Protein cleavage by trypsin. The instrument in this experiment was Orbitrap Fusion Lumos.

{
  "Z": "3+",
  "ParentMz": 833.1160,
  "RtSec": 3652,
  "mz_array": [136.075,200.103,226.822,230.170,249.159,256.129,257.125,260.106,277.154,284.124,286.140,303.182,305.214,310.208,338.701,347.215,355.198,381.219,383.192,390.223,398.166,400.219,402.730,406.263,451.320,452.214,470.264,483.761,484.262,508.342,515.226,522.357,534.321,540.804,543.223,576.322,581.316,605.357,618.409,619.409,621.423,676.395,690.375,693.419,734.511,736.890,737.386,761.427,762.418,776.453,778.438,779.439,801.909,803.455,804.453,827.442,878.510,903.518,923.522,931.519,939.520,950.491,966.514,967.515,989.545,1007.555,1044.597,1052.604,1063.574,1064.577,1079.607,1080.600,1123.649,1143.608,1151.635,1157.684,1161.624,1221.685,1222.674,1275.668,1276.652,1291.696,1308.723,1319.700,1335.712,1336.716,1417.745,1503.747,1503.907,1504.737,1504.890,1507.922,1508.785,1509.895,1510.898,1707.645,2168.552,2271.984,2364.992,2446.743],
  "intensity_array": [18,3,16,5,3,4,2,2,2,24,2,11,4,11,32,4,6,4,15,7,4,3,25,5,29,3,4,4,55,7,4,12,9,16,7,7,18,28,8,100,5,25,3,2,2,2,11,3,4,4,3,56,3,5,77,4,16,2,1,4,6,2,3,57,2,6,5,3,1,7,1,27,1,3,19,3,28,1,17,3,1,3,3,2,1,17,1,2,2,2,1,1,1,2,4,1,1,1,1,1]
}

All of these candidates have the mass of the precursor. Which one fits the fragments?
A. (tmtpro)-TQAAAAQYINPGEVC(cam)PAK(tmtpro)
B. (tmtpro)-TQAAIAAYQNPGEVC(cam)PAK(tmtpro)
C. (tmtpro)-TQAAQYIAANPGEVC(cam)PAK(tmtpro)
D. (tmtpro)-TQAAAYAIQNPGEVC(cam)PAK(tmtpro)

C.

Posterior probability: 99%
Assignments:
y1 +K(tmtpro)	451.320
y2 +A	522.357
y3 +P	619.409
y3++	310.208
y4 +C(cam)	779.439
y4++	390.223
y5 +V	878.510
y6 +E	1007.555
y7 +G	1064.577
y8 +P	1161.624
y8++	581.316
y9 +N	1275.668
y11 +AA	1417.745
b1 +(tmtpro)-T	406.263
b2 +Q	534.321
b3 +A	605.357
b4 +A	676.395
b5 +Q	804.453
b6 +Y	967.515
b7 +I	1080.600
b8 +A	1151.635
b9 +A	1222.674
b10 +N	1336.716
y4-H2O	761.427
y4-NH3	762.418
y6-H2O	989.545
y8-H2O	1143.608
b6-NH3	950.491
b7-NH3	1063.574
b10-NH3	1319.700
a5	776.453
a6	939.520
a7	1052.604
a8	1123.649
a10	1308.723
precursor-NH3+++	827.442
QA internal	200.103
YI-CO internal	249.159
AAN internal	257.125
VC(cam) internal	260.106
YI internal	277.154
PGE internal	284.124
GEV internal	286.140
PGEV internal	383.192
NPGE internal	398.166
PGEVC(cam) internal	543.223
Imm-Y	136.075
tag ion	305.214
Apparently also in the isolation window: (tmtpro)-AGEQQIIIGK(tmtpro) (2+, m/z 833.01): y2 508.342, y3 621.423, b4 690.375, y4 734.511, b6 931.519, b7 1044.597, b8 1157.684